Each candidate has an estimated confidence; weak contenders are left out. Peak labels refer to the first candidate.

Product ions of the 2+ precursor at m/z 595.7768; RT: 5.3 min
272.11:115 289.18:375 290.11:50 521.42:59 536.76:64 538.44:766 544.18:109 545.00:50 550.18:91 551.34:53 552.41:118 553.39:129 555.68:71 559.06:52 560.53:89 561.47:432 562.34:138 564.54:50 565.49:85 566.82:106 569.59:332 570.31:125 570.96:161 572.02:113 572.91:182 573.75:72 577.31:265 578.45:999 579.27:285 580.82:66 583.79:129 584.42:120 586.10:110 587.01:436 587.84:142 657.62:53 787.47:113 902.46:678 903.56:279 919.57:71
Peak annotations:
289.18,y2
919.57,y8
538.44,y9^2
272.11,b2
787.47,b7
902.46,b8
587.01,precursor-H2O^2
903.56,b8 M+1
Call: DRATNTQDNR
Estimated probability: 90%
Chemical formula: C44H75N19O20 | Calculated mass: 1189.5436 Da | Share of listed intensity explained: 37% | Bond coverage: 4 of 9 | From protein: Ig-like domain (Group 3) (SAMN02745229_03264, A0A1M6C3D4) | Taxon: Butyrivibrio fibrisolvens | Measured neutral mass: 1189.539 Da

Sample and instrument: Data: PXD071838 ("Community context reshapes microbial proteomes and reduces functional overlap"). Protease: trypsin. Ion dissociation was performed by CID. The fragment scans are low resolution (about ±0.5 m/z).